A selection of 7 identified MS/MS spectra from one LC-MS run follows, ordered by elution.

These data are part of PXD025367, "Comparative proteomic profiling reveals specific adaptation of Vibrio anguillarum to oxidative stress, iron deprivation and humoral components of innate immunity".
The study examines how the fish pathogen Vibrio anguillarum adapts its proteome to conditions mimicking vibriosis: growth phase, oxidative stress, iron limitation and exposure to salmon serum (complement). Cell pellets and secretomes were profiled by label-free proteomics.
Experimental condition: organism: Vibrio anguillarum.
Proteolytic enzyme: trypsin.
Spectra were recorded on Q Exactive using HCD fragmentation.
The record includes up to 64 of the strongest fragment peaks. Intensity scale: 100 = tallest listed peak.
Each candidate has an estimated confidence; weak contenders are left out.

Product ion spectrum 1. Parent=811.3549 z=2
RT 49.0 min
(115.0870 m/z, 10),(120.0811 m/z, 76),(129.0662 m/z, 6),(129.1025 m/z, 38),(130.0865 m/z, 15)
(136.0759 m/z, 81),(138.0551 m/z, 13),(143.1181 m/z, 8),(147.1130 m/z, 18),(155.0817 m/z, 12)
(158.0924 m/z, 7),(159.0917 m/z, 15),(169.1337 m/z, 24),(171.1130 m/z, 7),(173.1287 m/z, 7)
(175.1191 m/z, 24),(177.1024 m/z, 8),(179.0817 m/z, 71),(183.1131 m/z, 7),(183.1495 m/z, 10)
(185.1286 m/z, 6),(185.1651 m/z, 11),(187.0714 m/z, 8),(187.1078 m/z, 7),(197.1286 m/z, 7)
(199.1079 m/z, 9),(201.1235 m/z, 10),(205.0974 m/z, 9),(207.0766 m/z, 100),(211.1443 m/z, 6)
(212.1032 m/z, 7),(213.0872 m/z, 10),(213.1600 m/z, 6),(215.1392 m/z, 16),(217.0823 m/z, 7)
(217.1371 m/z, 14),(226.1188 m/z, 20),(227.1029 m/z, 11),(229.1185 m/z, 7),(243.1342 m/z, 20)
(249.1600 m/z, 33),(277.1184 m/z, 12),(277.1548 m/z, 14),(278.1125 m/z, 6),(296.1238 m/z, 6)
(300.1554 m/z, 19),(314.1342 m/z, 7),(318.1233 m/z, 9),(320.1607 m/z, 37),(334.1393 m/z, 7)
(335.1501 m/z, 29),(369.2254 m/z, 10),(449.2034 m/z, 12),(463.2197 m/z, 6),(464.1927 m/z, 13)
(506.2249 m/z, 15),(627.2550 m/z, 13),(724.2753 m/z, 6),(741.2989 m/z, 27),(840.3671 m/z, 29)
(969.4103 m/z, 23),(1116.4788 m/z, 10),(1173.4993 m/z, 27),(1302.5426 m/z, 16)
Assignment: YREGFEVNYEC(cam)R
Conf.: 99%
Bonds covered: 10 of 11
What each peak is: 120.0811 is F immonium, 136.0759 is Y immonium, 158.0924 is y1-NH3, 175.1191 is y1, 318.1233 is y2-NH3, 334.1393 is int EGF, 335.1501 is y2, 464.1927 is y3, 506.2249 is int EVNY, 627.2550 is y4, 724.2753 is y5-NH3, 741.2989 is y5, 840.3671 is y6, 969.4103 is y7, 1116.4788 is y8, 1173.4993 is y9, 1302.5426 is y10

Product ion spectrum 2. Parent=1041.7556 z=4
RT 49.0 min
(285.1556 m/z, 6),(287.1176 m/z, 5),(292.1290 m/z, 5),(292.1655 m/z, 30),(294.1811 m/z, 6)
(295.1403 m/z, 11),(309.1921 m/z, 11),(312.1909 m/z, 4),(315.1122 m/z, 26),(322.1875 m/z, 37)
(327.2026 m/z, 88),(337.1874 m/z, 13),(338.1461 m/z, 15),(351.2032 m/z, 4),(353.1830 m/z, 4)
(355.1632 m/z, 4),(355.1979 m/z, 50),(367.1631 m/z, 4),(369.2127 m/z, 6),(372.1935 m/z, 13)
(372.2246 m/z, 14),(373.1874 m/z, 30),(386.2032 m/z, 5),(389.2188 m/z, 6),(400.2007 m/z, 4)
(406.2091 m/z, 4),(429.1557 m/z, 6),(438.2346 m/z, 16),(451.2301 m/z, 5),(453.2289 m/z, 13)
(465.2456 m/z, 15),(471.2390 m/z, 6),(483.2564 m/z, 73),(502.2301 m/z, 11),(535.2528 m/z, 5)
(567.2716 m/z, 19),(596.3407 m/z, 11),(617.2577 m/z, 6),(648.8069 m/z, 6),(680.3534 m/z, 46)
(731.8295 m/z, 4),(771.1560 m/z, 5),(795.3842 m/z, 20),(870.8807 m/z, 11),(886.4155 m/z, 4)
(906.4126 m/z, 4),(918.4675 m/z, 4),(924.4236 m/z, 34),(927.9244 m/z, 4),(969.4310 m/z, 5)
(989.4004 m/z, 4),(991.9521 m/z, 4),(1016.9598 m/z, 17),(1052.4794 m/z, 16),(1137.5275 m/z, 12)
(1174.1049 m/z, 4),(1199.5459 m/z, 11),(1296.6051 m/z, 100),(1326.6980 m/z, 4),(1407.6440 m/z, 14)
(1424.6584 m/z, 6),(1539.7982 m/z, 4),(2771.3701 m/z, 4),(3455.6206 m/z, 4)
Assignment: YKPPPNEAFTDSSHTVMEIQLPTGVQPFQEDLNMFR
Conf.: 90%
Bonds covered: 13 of 35
What each peak is: 285.1556 is int GVQ, 292.1655 is b2, 294.1811 is int LPT-H2O, 312.1909 is int LPT, 322.1875 is y2, 355.1979 is int PTGV, 369.2127 is int LPTG, 372.1935 is b3-NH3, 373.1874 is int QPF, 386.2032 is int TGVQ, 389.2188 is b3, 406.2091 is int PPPN, 453.2289 is y3, 483.2564 is int PTGVQ, 502.2301 is int MEIQ, 535.2528 is int PPPNE, 567.2716 is y4, 617.2577 is int PFQED, 648.8069 is y10++, 680.3534 is y5, 795.3842 is y6, 886.4155 is b16++, 906.4126 is y7-H2O, 924.4236 is y7, 1052.4794 is y8, 1199.5459 is y9, 1296.6051 is y10, 1407.6440 is y11-NH3, 1424.6584 is y11

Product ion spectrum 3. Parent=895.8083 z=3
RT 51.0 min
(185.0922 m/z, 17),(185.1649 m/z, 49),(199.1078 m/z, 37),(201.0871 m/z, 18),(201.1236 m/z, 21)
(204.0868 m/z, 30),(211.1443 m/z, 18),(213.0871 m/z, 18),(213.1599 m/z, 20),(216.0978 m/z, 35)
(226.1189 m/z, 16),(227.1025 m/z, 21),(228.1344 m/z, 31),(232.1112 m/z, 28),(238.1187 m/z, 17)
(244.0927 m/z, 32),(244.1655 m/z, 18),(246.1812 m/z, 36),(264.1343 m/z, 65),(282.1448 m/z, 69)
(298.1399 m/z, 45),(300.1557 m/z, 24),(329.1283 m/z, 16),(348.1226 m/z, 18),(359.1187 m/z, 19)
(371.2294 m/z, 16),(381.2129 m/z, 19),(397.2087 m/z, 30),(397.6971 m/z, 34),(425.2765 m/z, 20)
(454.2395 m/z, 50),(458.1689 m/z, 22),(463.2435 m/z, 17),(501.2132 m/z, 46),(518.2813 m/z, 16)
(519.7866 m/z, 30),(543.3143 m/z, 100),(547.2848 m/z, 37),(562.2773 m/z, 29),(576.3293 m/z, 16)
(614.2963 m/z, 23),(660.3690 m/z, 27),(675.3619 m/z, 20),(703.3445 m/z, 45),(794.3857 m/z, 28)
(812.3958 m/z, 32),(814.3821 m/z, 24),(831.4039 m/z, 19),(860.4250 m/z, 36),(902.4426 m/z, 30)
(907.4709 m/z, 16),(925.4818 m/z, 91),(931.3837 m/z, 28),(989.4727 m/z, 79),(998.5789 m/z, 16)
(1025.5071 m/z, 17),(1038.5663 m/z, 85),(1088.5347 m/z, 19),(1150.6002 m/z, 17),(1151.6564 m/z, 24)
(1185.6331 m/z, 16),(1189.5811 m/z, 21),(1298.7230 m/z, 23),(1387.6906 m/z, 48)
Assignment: IPGMSQPTILLFPTTVSAQC(cam)PAEVK
Conf.: 99%
Bonds covered: 15 of 24
What each peak is: 211.1443 is b2, 246.1812 is y2, 282.1448 is int PTT-H2O, 298.1399 is int PAE, 300.1557 is int PTT, 329.1283 is int C(cam)PA, 397.2087 is int PAEV, 425.2765 is int PTIL, 458.1689 is int C(cam)PAE, 501.2132 is int PGMSQ, 543.3143 is y5, 614.2963 is b6, 703.3445 is y6, 794.3857 is b8-H2O, 812.3958 is b8, 814.3821 is y7-NH3, 831.4039 is y7, 902.4426 is y8, 907.4709 is b9-H2O, 925.4818 is b9, 989.4727 is y9, 1038.5663 is b10, 1088.5347 is y10, 1151.6564 is b11, 1189.5811 is y11, 1298.7230 is b12, 1387.6906 is y13

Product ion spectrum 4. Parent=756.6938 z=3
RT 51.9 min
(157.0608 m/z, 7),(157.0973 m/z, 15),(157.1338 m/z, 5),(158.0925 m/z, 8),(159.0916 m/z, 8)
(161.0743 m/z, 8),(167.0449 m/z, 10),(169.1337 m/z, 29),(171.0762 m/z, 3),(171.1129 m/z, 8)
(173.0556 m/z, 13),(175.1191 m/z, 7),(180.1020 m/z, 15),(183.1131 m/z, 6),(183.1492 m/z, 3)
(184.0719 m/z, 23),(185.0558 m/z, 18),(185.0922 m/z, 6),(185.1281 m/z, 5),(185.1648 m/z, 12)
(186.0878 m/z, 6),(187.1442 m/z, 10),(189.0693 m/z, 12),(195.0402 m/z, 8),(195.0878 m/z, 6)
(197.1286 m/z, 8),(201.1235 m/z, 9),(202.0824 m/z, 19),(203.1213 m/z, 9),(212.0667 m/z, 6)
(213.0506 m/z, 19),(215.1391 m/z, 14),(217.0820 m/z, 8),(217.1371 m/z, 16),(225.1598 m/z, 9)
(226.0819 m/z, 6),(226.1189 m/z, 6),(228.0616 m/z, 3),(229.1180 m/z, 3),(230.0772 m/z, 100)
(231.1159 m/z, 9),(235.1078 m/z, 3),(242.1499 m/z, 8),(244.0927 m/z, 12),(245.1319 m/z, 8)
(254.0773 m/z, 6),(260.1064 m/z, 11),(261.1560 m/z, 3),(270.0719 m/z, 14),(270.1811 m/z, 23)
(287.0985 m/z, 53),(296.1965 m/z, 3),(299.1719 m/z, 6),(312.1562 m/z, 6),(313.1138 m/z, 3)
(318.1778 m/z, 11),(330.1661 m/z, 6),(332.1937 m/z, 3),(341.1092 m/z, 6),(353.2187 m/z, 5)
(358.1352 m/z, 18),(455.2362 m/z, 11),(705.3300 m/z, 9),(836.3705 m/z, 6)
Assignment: NDGALGVITDFTDIMSYHGNK
Conf.: 90%
Bonds covered: 8 of 20
What each peak is: 202.0824 is a2, 212.0667 is b2-H2O, 213.0506 is b2-NH3, 230.0772 is b2, 242.1499 is int GAL, 244.0927 is int DGA, 261.1560 is y2, 270.0719 is b3-NH3, 270.1811 is int LGV, 287.0985 is b3, 299.1719 is int GALG, 312.1562 is int ITD-H2O, 318.1778 is y3, 330.1661 is int ITD, 341.1092 is b4-NH3, 358.1352 is b4, 455.2362 is y4, 705.3300 is y6, 836.3705 is y7

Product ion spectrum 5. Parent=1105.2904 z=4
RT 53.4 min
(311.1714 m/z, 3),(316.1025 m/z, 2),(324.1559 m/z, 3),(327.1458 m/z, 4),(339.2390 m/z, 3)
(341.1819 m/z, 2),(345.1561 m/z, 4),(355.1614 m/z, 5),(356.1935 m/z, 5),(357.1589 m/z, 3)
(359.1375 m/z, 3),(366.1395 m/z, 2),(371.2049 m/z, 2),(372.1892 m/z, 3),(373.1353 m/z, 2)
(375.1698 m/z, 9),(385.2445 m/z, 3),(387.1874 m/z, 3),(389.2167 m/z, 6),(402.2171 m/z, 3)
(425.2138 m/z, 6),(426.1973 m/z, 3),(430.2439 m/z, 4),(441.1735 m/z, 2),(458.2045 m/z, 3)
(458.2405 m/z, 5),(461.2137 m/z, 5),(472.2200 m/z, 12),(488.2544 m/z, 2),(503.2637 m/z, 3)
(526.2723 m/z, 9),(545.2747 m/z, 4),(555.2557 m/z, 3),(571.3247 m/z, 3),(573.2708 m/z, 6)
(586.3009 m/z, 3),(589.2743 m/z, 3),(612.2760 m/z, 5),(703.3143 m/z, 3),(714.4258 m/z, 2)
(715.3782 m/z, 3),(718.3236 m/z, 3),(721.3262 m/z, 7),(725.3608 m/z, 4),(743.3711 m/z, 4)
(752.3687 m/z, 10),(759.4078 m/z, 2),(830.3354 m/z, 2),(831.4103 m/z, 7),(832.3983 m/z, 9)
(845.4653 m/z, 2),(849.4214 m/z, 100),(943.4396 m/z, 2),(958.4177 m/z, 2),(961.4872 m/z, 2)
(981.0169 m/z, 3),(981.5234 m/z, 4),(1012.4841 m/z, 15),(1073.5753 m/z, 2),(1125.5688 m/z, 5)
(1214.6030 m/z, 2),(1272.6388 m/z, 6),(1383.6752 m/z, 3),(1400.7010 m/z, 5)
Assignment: DGIWTGLITC(cam)LKPC(cam)TVDEQLM(ox)NTQNIQFLYPPEHQNK
Conf.: 90%
Bonds covered: 11 of 36
What each peak is: 324.1559 is int PPE, 327.1458 is int WTG-H2O, 339.2390 is int LKP, 345.1561 is int WTG, 356.1935 is int QNI, 357.1589 is int ITC(cam)-H2O, 359.1375 is int PC(cam)T, 371.2049 is y3-H2O, 372.1892 is y3-NH3, 373.1353 is int DEQ, 375.1698 is int ITC(cam), 385.2445 is int TGLI, 389.2167 is y3, 402.2171 is int C(cam)LK, 425.2138 is y7++, 458.2045 is int PC(cam)TV, 458.2405 is int GIWT, 461.2137 is int PPEH, 472.2200 is b4, 488.2544 is int LITC(cam), 503.2637 is int TC(cam)LK, 526.2723 is y4, 545.2747 is a5, 555.2557 is b5-H2O, 573.2708 is b5, 589.2743 is int PPEHQ, 612.2760 is b6-H2O, 703.3143 is int PPEHQN, 715.3782 is a7, 725.3608 is b7-H2O, 743.3711 is b7, 752.3687 is y6, 831.4103 is y7-H2O, 832.3983 is y7-NH3, 849.4214 is y7, 1012.4841 is y8, 1125.5688 is y9, 1272.6388 is y10, 1383.6752 is y11-NH3, 1400.7010 is y11

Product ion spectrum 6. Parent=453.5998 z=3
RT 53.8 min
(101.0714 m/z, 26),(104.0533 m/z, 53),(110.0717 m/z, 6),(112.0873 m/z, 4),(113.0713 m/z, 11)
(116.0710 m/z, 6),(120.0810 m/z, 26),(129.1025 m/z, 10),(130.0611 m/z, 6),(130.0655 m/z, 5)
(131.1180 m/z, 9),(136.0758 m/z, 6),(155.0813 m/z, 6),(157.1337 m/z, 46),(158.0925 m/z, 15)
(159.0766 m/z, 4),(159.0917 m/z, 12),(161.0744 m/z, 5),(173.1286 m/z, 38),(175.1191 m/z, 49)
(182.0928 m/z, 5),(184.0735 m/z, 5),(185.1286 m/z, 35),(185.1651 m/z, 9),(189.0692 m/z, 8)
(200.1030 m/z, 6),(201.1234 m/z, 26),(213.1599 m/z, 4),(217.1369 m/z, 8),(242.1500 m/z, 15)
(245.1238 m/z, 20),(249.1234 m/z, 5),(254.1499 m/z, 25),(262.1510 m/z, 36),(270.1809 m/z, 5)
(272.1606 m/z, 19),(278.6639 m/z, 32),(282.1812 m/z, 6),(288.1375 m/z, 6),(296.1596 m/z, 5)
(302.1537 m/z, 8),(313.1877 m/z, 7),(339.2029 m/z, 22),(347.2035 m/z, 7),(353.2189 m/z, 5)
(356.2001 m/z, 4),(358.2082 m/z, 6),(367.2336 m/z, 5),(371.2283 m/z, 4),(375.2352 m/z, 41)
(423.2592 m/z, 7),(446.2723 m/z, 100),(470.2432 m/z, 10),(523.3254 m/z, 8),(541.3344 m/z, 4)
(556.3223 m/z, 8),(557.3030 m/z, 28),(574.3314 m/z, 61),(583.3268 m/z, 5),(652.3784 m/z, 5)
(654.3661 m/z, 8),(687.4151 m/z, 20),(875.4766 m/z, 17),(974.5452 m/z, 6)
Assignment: LASLVGMLQALSR
Conf.: 99%
Bonds covered: 11 of 12
What each peak is: 101.0714 is Q immonium, 104.0533 is M immonium, 112.0873 is R-NH3 immonium, 157.1337 is a2, 158.0925 is y1-NH3, 159.0766 is int AS, 161.0744 is int GM-CO, 173.1286 is int SL-CO, 175.1191 is y1, 185.1286 is b2, 185.1651 is int LV-CO, 189.0692 is int GM, 200.1030 is int QA, 201.1234 is int SL, 213.1599 is int LV, 242.1500 is int LQ, 245.1238 is y2-NH3, 254.1499 is b3-H2O, 262.1510 is y2, 270.1809 is int LVG, 272.1606 is b3, 278.6639 is y5-H2O++, 288.1375 is int VGM, 302.1537 is int GML, 313.1877 is int LQA, 358.2082 is y3-NH3, 367.2336 is b4-H2O, 371.2283 is int ASLV, 375.2352 is y3, 446.2723 is y4, 523.3254 is b6-H2O, 541.3344 is b6, 556.3223 is y5-H2O, 557.3030 is y5-NH3, 574.3314 is y5, 654.3661 is b7-H2O, 687.4151 is y6, 875.4766 is y8, 974.5452 is y9

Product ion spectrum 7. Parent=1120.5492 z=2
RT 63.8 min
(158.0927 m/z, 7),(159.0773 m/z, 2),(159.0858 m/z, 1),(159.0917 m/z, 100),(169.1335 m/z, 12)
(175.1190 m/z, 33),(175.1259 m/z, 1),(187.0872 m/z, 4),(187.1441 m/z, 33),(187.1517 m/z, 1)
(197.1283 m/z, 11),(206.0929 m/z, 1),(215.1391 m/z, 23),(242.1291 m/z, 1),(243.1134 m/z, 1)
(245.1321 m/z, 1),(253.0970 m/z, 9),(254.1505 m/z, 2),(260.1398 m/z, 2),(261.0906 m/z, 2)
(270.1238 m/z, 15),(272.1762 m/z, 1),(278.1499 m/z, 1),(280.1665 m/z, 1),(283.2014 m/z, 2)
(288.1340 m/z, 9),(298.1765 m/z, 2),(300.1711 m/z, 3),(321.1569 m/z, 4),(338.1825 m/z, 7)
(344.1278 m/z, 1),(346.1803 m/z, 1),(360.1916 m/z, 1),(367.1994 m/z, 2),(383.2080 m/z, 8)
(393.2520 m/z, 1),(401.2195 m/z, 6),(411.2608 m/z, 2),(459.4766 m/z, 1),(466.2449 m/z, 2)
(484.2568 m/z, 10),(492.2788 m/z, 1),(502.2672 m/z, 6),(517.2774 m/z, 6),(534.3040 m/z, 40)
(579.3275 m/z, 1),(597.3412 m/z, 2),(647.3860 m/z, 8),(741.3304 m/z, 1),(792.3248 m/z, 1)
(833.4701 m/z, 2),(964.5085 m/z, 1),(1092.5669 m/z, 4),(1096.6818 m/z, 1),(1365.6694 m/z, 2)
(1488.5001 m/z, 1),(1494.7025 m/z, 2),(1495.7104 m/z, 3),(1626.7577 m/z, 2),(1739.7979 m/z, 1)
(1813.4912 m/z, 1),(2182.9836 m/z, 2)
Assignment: TLWTIMEGTDQMWLPVYR
Conf.: 99%
Bonds covered: 12 of 17
What each peak is: 158.0927 is y1-NH3, 159.0773 is int GT, 159.0917 is W immonium, 175.1190 is y1, 187.1441 is a2, 197.1283 is b2-H2O, 215.1391 is b2, 245.1321 is int IM, 260.1398 is int WT-CO, 261.0906 is int ME, 270.1238 is int WT-H2O, 272.1762 is int LW-CO, 288.1340 is int WT, 300.1711 is int LW, 321.1569 is y2-NH3, 338.1825 is y2, 346.1803 is int TIM, 360.1916 is int PVY, 383.2080 is b3-H2O, 401.2195 is b3, 484.2568 is b4-H2O, 502.2672 is b4, 517.2774 is y4-NH3, 534.3040 is y4, 597.3412 is b5-H2O, 647.3860 is y5, 833.4701 is y6, 964.5085 is y7, 1092.5669 is y8, 1365.6694 is y11, 1494.7025 is y12